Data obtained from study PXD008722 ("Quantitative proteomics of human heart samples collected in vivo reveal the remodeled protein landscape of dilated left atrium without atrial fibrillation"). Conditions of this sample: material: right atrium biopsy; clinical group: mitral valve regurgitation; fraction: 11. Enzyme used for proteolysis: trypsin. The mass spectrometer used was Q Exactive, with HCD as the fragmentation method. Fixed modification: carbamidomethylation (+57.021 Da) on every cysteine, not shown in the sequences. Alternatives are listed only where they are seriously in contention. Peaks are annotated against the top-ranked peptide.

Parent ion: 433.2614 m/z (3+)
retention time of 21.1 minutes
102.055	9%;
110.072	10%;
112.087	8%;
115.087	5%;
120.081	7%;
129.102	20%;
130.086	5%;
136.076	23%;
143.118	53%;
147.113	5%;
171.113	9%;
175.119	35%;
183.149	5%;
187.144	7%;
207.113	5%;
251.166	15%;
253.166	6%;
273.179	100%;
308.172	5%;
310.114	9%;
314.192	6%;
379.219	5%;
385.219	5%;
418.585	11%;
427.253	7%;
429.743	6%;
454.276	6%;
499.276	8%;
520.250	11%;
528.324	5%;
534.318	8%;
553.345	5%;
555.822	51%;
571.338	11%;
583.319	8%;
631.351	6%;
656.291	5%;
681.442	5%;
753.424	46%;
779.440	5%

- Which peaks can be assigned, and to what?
  175.12 (y1) | 273.18 (y4++) | 379.22 (y6++) | 429.74 (y7++) | 171.11 (b2) | 753.42 (b7) | 314.19 (y2-NH3) | 528.32 (y4-NH3) | 499.28 (y8-NH3++) | 555.82 (y9-NH3++) | 143.12 (a2) | 427.25 (prec-H2O+++) | 583.32 (int. PDTIR) | 112.09 (imm(R-NH3))

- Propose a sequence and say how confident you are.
  GILRTPDTIRR (confidence 0.99)

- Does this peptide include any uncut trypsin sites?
  Yes, 2; the enzyme did not cut after R4 and R10.